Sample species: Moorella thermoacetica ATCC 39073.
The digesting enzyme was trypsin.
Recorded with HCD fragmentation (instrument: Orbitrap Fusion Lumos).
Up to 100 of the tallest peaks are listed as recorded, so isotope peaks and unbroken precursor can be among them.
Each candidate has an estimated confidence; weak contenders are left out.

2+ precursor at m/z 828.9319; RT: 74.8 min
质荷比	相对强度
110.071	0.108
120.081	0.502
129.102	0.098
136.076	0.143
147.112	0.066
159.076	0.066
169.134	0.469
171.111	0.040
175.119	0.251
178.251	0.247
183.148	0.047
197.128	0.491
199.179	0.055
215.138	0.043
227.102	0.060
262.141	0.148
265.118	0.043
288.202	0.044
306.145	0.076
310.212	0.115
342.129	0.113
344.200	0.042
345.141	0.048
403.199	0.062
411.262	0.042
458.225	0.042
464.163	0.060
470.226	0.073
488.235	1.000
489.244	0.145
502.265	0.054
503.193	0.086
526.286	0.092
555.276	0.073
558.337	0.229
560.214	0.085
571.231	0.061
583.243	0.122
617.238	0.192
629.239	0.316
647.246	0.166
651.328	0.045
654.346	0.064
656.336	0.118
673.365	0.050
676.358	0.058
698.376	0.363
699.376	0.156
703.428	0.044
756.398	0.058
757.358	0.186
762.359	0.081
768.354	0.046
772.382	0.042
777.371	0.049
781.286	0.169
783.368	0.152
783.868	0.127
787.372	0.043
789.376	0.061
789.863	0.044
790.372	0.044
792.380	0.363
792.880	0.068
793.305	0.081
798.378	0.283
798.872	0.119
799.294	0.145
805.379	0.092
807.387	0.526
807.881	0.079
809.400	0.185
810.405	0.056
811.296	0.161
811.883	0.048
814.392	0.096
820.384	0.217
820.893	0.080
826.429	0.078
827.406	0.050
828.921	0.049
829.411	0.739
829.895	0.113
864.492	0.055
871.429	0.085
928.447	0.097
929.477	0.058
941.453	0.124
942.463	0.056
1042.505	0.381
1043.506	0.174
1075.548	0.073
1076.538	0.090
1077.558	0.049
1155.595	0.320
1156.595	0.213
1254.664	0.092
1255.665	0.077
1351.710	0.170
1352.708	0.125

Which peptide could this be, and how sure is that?
TGFPVITDQPLPEDK, secure

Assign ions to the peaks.
147.112  y1
262.141  y2
488.235  y4
698.376  y6
826.429  y7
941.453  y8
1042.505  y9
1155.595  y10
1254.664  y11
1351.710  y12
676.358  y12++
159.076  b2
306.145  b3
403.199  b4
502.265  b5
129.102  y1-H2O
470.226  y4-H2O
809.400  y7-NH3
828.921  precursor++
310.212  internal PVI
342.129  internal PED
345.141  internal TDQ
411.262  internal PVIT
458.225  internal ITDQ
526.286  internal PVITD
654.346  internal PVITDQ
120.081  imm. F
699.376  y6 M+1
810.405  y7-NH3 M+1
942.463  y8 M+1
1043.506  y9 M+1
1156.595  y10 M+1
1255.665  y11 M+1
1352.708  y12 M+1